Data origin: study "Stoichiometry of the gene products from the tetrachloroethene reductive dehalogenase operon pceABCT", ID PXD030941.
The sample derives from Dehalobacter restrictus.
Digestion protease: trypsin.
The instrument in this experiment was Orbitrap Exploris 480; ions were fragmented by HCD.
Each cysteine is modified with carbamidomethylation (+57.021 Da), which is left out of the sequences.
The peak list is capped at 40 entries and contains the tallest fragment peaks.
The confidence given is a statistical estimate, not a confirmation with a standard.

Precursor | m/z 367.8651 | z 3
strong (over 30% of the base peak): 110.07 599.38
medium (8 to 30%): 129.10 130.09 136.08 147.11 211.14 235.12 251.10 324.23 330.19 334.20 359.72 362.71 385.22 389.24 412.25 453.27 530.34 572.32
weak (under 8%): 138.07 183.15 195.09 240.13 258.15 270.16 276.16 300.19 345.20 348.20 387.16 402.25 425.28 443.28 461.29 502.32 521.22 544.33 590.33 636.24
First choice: DYVGHGIGRK
Match probability: 99%
Modified residues: none; Elemental formula: C48H76N16O14; Calculated monoisotopic mass: 1100.5727 Da; Matched intensity: 51%; Backbone bonds with an ion: 5 of 9; Source protein: Methionine aminopeptidase (map, A0A857DEH7); Position in protein: 164-173; Species: Dehalobacter restrictus; Precursor neutral mass: 1100.573 Da; Order taken from the database: D1-Y2, G6-R9
Peak identities:
  110.07 imm. H
  129.10 y1-H2O
  130.09 y1-NH3
  136.08 imm. Y
  147.11 y1
  195.09 internal GH
  251.10 a2
  334.20 y6 2+
  362.71 y7 2+
  412.25 y8 2+
  530.34 y5